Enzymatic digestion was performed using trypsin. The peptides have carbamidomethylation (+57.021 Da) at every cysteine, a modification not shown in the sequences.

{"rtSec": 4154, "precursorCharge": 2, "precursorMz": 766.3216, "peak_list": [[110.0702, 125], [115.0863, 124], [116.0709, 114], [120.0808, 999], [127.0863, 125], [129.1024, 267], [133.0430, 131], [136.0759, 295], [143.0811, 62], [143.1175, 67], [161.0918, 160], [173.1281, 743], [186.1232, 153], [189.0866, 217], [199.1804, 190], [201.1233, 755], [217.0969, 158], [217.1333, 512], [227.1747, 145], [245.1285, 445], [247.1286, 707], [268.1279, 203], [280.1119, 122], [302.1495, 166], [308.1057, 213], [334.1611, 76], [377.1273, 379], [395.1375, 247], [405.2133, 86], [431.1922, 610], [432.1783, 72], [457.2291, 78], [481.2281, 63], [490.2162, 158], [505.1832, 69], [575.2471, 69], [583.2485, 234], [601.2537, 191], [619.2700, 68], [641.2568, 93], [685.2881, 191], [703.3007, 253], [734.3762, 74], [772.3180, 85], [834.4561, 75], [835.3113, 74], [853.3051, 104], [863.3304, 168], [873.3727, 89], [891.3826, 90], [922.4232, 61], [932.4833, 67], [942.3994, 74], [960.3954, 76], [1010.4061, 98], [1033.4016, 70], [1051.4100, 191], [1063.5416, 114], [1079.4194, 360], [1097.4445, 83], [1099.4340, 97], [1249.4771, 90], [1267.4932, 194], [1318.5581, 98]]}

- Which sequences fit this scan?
  STPFGEGSQCFSLD
Chance of being right: 99%
Competing matches: -

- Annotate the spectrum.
  120.08 -> immonium F, 247.13 -> y(2), 431.19 -> int(PFGE), 377.13 -> int(CFS-H2O), 395.14 -> int(CFS), 189.09 -> b(2), 268.13 -> b(3)-H2O, 1267.49 -> b(12)-H2O, 1051.41 -> b(10), 302.15 -> int(PFG), 161.09 -> a(2), 133.04 -> immonium C(cam), 1099.43 -> y(10), 641.26 -> y(5), 891.38 -> b(9), 873.37 -> b(9)-H2O, 334.16 -> y(3), 1033.40 -> b(10)-H2O, 575.25 -> int(PFGEGS), 619.27 -> b(6), 481.23 -> y(4)

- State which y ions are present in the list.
  y2, y3, y4, y5 and y10.

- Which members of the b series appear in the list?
  b2, b6, b9 and b10.